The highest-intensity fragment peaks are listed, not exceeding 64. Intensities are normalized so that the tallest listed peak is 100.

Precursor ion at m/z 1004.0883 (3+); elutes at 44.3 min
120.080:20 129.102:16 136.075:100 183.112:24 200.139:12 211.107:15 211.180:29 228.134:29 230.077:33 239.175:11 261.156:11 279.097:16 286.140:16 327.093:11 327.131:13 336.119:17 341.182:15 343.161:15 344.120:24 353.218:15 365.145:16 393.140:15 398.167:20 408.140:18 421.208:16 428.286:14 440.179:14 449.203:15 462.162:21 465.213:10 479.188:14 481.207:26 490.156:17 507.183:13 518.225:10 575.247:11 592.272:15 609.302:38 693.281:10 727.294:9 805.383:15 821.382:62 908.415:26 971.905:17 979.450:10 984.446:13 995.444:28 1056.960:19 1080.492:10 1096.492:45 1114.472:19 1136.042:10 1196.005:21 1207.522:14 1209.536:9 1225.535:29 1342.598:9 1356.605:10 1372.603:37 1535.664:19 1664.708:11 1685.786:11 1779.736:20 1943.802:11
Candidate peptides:
* INDGGYYDGLYDEYFETSSPDKGM[+31.9898]NK (90%)
Modified residues: dioxidation on M24
Elemental formula: C131H184N30O50S
Monoisotopic mass: 3009.2498 Da
Precursor mass error: -2.2 ppm
Matched intensity: 69%
Backbone bonds with an ion: 18 of 25
Observed mass: 3009.243 Da
Residues whose order the peaks leave open: I1-N2, G4-Y6, G9-L10, P20-D21, G23-M24, N25-K26
Fragment assignments:
y_2	261.16
y_4	481.21
y_5	609.30
y_7	821.38
y_8	908.42
y_9	995.44
y_10	1096.49
y_11	1225.54
y_12	1372.60
y_13	1535.66
y_14	1664.71
y_15	1779.74
y_16^2	971.91
y_18^2	1056.96
y_19^2	1114.47
y_20^2	1196.01
b_2	228.13
b_3	343.16
y_1-H2O	129.10
y_5-NH3	592.27
y_11-H2O	1207.52
b_2-NH3	211.11
b_5-NH3	440.18
a_2	200.14
int. ND	230.08
int. YD	279.10
int. DGL	286.14
int. YY	327.13
int. YDG	336.12
int. PDK	341.18
int. NDGG	344.12
int. DGGY	393.14
int. YDE	408.14
int. YDGL	449.20
Imm-F	120.08
Imm-Y	136.08

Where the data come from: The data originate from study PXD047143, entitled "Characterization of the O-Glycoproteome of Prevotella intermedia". The biological material was derived from Prevotella intermedia ATCC 25611 = DSM 20706. Sample conditions: strain: ATCC 25611. Enzyme: trypsin. The instrument was Orbitrap Fusion Lumos.